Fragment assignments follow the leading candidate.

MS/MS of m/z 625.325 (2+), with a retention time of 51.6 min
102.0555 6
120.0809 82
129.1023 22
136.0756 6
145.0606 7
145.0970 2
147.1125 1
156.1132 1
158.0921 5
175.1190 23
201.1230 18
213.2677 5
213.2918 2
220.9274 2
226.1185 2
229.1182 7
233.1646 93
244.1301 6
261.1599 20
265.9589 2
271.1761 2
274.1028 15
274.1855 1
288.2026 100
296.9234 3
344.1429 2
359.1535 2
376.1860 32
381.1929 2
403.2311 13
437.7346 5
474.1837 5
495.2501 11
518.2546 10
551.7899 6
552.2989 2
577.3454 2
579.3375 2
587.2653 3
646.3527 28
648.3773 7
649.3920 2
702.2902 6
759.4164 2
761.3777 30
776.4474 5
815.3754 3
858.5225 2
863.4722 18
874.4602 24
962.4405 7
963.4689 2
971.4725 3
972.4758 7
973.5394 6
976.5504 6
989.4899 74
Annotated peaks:
175.1190,y1+ +R
288.2026,y2+ +L
403.2311,y3+ +D
518.2546,y4+ +D
646.3527,y5+ +K
761.3777,y6+ +D
381.1929,y6++
874.4602,y7+ +I
437.7346,y7++
989.4899,y8+ +D
495.2501,y8++
551.7899,y9++ +I
261.1599,b2+ +FI
376.1860,b3+ +D
962.4405,b8+
158.0921,y1-NH3+
271.1761,y2-NH3+
971.4725,y8-H2O+
233.1646,a2+
201.1230,internal ID-CO
229.1182,internal ID
244.1301,internal DK
344.1429,internal DID
359.1535,internal DKD
474.1837,internal DKDD
120.0809,imm. F
Proposed sequence: FIDIDKDDLR
Confidence in the match: 0.99
Modifications: none
Intensity explained: 80%
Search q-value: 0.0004
Order not shown by the fragments: none

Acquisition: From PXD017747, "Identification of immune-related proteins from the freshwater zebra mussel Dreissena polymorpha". The specimen is from Dreissena polymorpha. Digestion protease: trypsin. The experiment used Q Exactive HF as its mass spectrometer.